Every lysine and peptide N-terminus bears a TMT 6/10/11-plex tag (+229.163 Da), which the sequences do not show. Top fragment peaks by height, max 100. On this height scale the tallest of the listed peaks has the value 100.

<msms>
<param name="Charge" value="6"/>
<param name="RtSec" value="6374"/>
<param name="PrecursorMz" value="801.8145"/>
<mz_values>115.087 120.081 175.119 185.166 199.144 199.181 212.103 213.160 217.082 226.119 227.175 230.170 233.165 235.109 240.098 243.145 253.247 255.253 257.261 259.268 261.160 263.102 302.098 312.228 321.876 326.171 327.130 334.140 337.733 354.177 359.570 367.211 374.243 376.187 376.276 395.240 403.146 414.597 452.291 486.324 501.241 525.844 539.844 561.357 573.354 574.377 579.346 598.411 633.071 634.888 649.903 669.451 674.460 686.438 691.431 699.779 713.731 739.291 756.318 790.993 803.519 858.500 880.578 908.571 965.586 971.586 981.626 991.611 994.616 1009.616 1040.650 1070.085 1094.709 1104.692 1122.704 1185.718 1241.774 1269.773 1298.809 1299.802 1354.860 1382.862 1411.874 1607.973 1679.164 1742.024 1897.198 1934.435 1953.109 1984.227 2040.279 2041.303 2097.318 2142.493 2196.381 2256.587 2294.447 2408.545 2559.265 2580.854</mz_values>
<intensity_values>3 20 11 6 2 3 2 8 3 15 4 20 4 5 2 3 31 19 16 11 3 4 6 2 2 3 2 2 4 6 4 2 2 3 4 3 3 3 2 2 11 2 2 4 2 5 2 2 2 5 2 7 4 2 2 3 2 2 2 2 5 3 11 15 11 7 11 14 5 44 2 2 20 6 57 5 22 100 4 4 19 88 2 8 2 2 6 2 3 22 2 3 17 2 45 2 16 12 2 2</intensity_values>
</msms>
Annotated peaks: no ion series assigned
First choice: unknown
Measured neutral mass: 4804.843 Da

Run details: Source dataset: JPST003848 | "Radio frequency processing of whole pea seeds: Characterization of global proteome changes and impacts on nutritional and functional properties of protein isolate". Species sampled: Lathyrus oleraceus subsp. oleraceus. Conditions of this sample: material: seed protein isolate. Proteins were cut into peptides with trypsin. Acquisition instrument: Q Exactive.